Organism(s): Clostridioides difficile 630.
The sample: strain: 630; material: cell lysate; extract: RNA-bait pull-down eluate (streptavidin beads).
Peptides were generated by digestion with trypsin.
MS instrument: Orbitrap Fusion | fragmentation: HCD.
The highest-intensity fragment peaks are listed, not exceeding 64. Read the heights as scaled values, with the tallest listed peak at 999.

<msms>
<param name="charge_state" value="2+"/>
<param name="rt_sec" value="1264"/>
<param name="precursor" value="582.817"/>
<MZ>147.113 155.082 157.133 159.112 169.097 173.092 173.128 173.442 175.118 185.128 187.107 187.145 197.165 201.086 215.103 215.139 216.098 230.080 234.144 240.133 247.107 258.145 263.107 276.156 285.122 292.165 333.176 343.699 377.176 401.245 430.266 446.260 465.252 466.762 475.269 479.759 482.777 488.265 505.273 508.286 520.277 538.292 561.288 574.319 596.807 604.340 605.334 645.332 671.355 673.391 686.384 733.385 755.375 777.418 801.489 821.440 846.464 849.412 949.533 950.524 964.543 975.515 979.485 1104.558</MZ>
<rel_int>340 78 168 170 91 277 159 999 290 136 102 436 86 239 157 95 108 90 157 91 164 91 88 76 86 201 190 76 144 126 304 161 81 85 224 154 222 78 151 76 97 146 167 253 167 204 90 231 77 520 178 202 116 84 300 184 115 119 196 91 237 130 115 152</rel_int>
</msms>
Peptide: AEYKVQIGEK
Match probability: 99%
Formula: C52H85N13O17
Monoisotopic mass: 1163.6186 Da
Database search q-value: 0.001
From protein: Cell division protein FtsZ (ftsZ, Q182X9)
Protein positions: 56-65
Protein's organism: Clostridioides difficile
Measured neutral mass: 1163.619 Da
Interpreted peaks: 673.391 (y6) | 147.113 (y1) | 801.489 (y7) | 173.092 (a2) | 574.319 (y5) | 201.086 (b2) | 964.543 (y8) | 482.777 (y8^2+) | 333.176 (y3) | 446.260 (y4) | 538.292 (y9-18^2+) | 401.245 (y7^2+) | 520.277 (int EYKV) | 258.145 (y2-18) | 276.156 (y2)